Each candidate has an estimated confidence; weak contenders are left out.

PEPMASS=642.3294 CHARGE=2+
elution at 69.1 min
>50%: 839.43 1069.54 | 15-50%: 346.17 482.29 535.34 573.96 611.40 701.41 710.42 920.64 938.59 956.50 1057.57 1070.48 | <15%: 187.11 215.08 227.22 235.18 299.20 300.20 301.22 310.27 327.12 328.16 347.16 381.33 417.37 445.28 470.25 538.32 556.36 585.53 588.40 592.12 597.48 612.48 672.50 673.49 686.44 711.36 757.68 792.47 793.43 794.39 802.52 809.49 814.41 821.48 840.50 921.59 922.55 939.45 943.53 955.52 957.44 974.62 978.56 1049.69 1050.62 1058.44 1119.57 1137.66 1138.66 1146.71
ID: TIMVEVETAYK 99%
Molecular formula: C57H94N12O19S
Precursor mass error: -2.8 ppm
Intensity explained: 63%
Bond coverage: 9 of 10
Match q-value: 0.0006
Source protein: Small ribosomal subunit protein uS17 (rpsQ, Q601K5)
Measured neutral mass: 1282.644 Da
Residues whose order the peaks leave open: T1-I2
Identified fragments: 1069.54 y9, 839.43 y7, 346.17 b3, 938.59 y8, 956.50 b9-H2O, 1070.48 y9 isotope, 535.34 y9++, 611.40 y5, 710.42 y6, 482.29 y4, 215.08 b2, 187.11 a2, 840.50 y7 isotope, 957.44 b9-H2O isotope, 939.45 y8 isotope, 556.36 b5-H2O, 802.52 b7, 711.36 y6 isotope, 1137.66 b10, 612.48 y5 isotope, 328.16 b3-H2O, 310.27 y2, 821.48 y7-H2O, 445.28 b4, 417.37 a4, 1119.57 b10-H2O, 381.33 y3, 974.62 b9

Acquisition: Species listed for the study: Mesomycoplasma hyopneumoniae 232 and Mycoplasma feriruminatoris. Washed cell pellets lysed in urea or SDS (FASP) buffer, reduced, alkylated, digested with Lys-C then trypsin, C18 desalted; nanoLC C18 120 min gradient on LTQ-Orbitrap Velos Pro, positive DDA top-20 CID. Sample conditions: strain: 232; material: cells; medium: Hayflick medium without glucose with 0.5% sodium pyruvate; time: 48 h growth. Proteins were proteolysed with trypsin. Measured on LTQ Orbitrap Velos (CID). Fragment masses are of low resolution, good to about 0.5 m/z.